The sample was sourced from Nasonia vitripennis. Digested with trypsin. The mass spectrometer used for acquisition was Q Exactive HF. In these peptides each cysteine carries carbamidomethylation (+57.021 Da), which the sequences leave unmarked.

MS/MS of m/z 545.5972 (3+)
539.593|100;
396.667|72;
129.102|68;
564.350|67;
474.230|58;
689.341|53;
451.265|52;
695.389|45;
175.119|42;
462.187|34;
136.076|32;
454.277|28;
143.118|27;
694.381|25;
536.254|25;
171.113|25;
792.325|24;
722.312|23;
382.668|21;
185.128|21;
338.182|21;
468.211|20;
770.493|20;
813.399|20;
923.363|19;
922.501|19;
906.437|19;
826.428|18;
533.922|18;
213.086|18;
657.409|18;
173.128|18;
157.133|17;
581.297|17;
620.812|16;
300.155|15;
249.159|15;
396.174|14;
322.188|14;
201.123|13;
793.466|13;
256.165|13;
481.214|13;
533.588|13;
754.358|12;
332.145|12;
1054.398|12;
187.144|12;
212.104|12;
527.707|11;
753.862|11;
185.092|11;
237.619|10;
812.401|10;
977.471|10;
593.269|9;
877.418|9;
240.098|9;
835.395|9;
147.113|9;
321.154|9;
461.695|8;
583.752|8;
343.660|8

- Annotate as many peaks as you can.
  y1 at 175.119, y2 at 338.182, y3 at 451.265, y4 at 564.350, y5 at 695.389, y6 at 826.428, y9^2 at 620.812, y10^2 at 689.341, y11^2 at 753.862, y2-NH3 at 321.154, b2-H2O at 240.098, b5-NH3^2 at 332.145, b6-NH3 at 792.325, b6-H2O^2 at 396.174, b6-NH3^2 at 396.667, b7-NH3 at 923.363, b7-H2O^2 at 461.695, b7-NH3^2 at 462.187, b8-NH3 at 1054.398, b8-NH3^2 at 527.707, b9-H2O^2 at 583.752, precursor-H2O^3 at 539.593, immonium Y at 136.076, y11^2+i at 754.358

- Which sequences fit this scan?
  QEHREEMMLLYR
Conf.: 0.99

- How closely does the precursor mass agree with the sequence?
  Calculated m/z 545.5974 implies an error of -0.4 ppm.

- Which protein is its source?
  Uncharacterized protein (100118531, A0A7M6UVR8), residues 102 to 113; it is shared, with other genes numbering 1.

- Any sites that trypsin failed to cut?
  Total missed: 1 (after R4).

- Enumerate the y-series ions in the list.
  y1, y2, y3, y4, y5, y6, y9, y10 and y11.